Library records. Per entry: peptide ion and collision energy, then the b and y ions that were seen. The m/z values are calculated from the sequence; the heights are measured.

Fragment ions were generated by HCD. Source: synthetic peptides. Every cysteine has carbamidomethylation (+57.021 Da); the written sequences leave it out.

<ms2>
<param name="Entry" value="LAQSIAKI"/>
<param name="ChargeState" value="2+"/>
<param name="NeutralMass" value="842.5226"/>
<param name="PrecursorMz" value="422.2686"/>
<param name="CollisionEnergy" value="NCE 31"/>
<productMz>132.102 185.128 222.663 260.197 266.179 313.187 330.208 331.234 356.721 400.219 444.318 531.350 659.409 712.435 730.446</productMz>
<h>24 84 5 94 2 15 4 88 3 33 23 82 55 9 100</h>
<annotation>"y1" "b2" "y4^2+" "y2" "y5^2+" "b3" "y6^2+" "y3" "b7^2+" "b4" "y4" "y5" "y6" "b7" "y7"</annotation>
</ms2>

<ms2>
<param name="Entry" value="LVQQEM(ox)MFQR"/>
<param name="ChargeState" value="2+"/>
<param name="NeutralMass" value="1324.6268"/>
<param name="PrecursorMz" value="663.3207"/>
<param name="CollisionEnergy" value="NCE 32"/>
<productMz>175.119 213.160 303.178 341.218 450.246 557.244 581.286 606.779 728.322 857.364 985.423 1113.482</productMz>
<h>53 61 50 26 63 13 52 8 55 73 100 82</h>
<annotation>"y1" "b2" "y2" "b3" "y3" "y8^2+" "y4" "y9^2+" "y5" "y6" "y7" "y8"</annotation>
</ms2>

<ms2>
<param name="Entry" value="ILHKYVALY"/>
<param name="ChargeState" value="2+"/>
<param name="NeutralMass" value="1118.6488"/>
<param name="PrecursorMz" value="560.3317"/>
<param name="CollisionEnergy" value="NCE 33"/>
<productMz>182.081 227.175 295.165 364.234 377.734 413.253 447.248 469.795 492.329 503.790 655.393 754.461 825.498 893.488 938.582</productMz>
<h>100 13 37 26 6 22 22 10 13 13 18 18 55 21 12</h>
<annotation>"y1" "b2" "y2" "b3" "b6^2+" "b7^2+" "y7^2+" "b8^2+" "b4" "y8^2+" "b5" "b6" "b7" "y7" "b8"</annotation>
</ms2>

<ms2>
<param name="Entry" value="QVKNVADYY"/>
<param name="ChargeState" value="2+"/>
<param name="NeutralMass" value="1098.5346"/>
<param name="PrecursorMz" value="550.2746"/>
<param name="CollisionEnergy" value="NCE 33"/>
<productMz>182.081 228.134 345.145 569.341 640.378 755.405 872.415</productMz>
<h>100 8 42 11 6 50 8</h>
<annotation>"y1" "b2" "y2" "b5" "b6" "b7" "y7"</annotation>
</ms2>

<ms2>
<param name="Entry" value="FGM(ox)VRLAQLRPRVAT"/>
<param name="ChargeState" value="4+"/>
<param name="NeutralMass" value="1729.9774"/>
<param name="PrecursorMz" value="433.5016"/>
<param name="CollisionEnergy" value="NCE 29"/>
<productMz>427.602 460.625 509.636 528.644 543.325 562.849</productMz>
<h>1 3 8 100 2 1</h>
<annotation>"y11^3+" "y12^3+" "y13^3+" "y14^3+" "y5" "y10^2+"</annotation>
</ms2>